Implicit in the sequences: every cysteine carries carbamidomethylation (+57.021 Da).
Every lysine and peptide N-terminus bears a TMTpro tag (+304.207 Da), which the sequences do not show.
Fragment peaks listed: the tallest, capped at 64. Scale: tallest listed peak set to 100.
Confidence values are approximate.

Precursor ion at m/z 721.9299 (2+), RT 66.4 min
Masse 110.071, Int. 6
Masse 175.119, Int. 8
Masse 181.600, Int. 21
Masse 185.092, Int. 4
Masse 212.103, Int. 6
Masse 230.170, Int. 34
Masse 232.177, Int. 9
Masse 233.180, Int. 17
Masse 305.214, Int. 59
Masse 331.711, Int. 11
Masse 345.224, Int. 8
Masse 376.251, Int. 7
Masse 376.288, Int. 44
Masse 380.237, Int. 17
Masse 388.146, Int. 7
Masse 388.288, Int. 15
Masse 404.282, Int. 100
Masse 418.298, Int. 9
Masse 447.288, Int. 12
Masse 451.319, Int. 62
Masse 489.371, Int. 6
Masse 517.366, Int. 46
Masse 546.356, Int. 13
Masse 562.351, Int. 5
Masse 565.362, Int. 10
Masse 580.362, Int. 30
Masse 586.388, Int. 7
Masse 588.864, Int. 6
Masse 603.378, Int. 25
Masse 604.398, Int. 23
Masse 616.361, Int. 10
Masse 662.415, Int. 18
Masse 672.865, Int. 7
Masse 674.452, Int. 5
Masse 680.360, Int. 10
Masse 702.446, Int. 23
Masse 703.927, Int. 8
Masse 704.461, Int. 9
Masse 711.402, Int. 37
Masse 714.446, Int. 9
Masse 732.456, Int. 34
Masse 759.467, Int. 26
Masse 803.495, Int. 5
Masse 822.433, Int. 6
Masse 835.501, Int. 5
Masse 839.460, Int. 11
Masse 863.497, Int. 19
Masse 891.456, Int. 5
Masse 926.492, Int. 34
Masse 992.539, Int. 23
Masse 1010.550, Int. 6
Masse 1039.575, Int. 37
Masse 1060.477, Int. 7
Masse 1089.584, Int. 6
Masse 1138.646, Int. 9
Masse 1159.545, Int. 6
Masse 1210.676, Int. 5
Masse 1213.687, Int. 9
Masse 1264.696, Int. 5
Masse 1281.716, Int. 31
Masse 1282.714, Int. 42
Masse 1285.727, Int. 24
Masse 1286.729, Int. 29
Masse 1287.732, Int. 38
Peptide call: VLSQMEK, 0.99
Modifications: only the fixed ones
Elemental formula: C51[13C]14H113N11[15N]4O18S
Calculated mass: 1441.8460 Da
Mass error: -0.5 ppm
Bonds covered: 6 of 6
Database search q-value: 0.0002
Observed mass: 1441.845 Da
Residues the ladder does not order: none
Identified fragments: 404.282 (b1), 451.319 (y1), 305.214 (tag ion), 517.366 (b2), 376.288 (a1), 1039.575 (y6), 711.402 (y3), 732.456 (b4), 926.492 (y5), 580.362 (y2), 604.398 (b3), 992.539 (b6), 863.497 (b5), 839.460 (y4), 704.461 (a4), 714.446 (b4-H2O), 586.388 (b3-H2O), 822.433 (y4-NH3), 489.371 (a2), 562.351 (y2-H2O), 835.501 (a5)

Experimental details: Material from Mus musculus was analysed. The protease used was trypsin. Mass spectrometer: Orbitrap Eclipse. Fragmentation method: HCD.